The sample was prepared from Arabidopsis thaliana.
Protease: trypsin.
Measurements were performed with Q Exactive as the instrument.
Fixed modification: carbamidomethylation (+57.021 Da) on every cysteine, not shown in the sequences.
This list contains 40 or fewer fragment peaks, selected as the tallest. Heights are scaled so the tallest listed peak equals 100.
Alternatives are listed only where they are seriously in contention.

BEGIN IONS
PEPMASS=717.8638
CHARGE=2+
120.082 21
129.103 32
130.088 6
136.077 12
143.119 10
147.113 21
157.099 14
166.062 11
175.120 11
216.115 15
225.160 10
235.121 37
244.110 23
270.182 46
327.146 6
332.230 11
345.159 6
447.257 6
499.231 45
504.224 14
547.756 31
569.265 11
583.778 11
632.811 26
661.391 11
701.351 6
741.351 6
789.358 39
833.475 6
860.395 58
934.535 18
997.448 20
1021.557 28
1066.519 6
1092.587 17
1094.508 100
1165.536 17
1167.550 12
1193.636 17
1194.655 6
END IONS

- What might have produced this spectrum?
  GVIAPHAGYSYSGR
Conf.: high
Alternative assignments: none in contention

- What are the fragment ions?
  175.12,y1
569.27,y5
789.36,y7
860.40,y8
997.45,y9
499.23,y9++
1094.51,y10
547.76,y10++
1165.54,y11
157.10,b2
270.18,b3
129.10,a2
235.12,int(PH)
136.08,imm. Y

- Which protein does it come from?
  AmmeMemoRadiSam system protein B (At2g25280, Q9SIR5), residues 42 to 55 (other genes whose proteins hold it: 1).

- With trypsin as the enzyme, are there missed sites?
  No missed sites.

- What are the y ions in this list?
  y1, y5, y7, y8, y9, y10 and y11.